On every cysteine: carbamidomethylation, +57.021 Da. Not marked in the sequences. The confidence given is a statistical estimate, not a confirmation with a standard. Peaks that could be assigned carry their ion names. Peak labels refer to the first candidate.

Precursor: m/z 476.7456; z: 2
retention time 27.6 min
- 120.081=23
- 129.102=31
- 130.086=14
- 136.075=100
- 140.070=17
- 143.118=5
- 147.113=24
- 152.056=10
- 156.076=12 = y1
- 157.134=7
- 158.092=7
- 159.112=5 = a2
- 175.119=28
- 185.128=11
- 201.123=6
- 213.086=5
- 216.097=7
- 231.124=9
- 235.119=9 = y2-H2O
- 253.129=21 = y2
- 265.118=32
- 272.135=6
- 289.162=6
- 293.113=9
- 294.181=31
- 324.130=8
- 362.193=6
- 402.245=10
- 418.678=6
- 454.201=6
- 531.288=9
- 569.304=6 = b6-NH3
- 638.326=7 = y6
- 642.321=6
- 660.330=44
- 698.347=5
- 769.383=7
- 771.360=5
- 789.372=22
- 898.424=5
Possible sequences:
#1 VSQSALNPH, moderate
Precursor neutral mass: 951.477 Da

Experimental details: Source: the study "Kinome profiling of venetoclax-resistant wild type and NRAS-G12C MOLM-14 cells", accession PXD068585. Sample organism: Homo sapiens. Sample details: strain: MOLM-14; material: cells; genotype: NRAS G12C; extract: multiplexed kinase inhibitor bead enrichment. For digestion, trypsin was used. Which instrument and fragmentation? Q Exactive HF and HCD.